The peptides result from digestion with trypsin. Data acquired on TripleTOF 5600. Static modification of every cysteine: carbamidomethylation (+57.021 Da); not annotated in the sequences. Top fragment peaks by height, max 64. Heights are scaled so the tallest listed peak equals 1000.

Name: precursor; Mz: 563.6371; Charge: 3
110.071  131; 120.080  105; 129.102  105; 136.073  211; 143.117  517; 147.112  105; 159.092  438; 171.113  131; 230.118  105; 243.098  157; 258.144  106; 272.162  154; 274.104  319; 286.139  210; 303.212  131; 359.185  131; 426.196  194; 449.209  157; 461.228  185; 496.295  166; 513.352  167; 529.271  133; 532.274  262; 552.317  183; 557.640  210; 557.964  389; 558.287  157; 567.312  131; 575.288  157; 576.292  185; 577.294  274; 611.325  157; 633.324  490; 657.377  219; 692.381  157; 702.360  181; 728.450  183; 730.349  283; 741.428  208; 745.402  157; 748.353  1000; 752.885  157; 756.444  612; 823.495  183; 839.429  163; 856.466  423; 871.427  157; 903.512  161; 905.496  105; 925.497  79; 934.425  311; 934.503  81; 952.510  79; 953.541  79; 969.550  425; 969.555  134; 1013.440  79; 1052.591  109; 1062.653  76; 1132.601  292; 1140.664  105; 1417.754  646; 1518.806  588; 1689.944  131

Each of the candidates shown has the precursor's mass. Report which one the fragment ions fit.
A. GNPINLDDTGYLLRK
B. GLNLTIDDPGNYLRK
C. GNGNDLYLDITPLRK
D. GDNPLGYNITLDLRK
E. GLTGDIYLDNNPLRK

Answer: E
The matched b and y ions number 2 for A, 4 for B, 3 for C, 2 for D and 11 for E.

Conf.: 99%
Marked peaks: 147.112 (y1), 303.212 (y2), 513.352 (y4), 741.428 (y6), 856.466 (y7), 969.550 (y8), 1132.601 (y9), 1417.754 (y12), 1518.806 (y13), 171.113 (b2), 272.162 (b3), 129.102 (y1-H2O), 839.429 (y7-NH3), 952.510 (y8-NH3), 558.287 (y9-NH3++), 426.196 (b5-H2O), 143.117 (a2), 557.640 (parent-H2O+++), 557.964 (parent-NH3+++), 274.104 (int. TGD), 286.139 (int. GDI), 136.073 (Imm-Y)